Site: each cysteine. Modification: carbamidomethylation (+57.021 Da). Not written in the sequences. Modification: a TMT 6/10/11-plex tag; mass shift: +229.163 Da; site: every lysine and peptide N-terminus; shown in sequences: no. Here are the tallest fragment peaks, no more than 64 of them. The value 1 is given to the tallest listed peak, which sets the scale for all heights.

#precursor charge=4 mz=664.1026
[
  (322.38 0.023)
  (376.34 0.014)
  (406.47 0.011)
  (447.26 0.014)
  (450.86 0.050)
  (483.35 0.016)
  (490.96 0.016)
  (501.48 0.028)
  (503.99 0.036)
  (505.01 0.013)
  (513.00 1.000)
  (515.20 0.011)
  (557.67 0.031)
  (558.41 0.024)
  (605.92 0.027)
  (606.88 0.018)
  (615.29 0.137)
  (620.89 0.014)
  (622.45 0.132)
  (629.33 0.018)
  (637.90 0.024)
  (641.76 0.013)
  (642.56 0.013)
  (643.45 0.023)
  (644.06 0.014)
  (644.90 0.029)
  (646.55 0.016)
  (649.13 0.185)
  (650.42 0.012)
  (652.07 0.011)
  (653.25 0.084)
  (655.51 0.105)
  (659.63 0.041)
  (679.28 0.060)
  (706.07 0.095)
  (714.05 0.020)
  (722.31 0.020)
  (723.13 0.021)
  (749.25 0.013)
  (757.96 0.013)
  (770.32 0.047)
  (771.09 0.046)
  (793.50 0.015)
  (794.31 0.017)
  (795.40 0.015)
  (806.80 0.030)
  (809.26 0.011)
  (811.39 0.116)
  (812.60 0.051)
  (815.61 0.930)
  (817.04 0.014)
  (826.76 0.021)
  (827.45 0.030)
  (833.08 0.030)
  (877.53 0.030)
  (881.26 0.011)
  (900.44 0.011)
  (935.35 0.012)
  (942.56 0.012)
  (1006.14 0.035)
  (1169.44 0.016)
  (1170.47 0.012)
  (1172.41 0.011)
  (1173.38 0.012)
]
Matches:
  RQEGAETLELSADGRPVTTHTR, 99%
Modified residues: only the fixed ones | Chemical formula: C107[13C]4H186N35[15N]O39 | Calculated monoisotopic mass: 2652.3782 Da | Error: +1.1 ppm | Bonds covered: 10 of 21 | Protein: Vesicular glutamate transporter 1 (Slc17a7, Q3TXX4) | Position in protein: 26-47 | Observed mass: 2652.381 Da
Identified fragments:
b3 2+	322.38
b6 2+	450.86
b7 2+	501.48
y9 2+	513.00
y11 2+	605.92
y5	615.29
b9 2+	622.45
b3	643.45
y12 2+	649.13
parent-H2O 4+	659.63
y13 2+	706.07
b11 2+	722.31
y14 2+	770.32
y7	811.39
b13 2+	815.61
y15 2+	826.76
y16 2+	877.53
y19 2+	1006.14

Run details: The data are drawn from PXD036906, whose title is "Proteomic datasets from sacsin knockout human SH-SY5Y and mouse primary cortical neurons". This sample is of Mus musculus origin. Digestion: trypsin. The experiment used CID for fragmentation. Fragment m/z values are accurate only to about 0.5.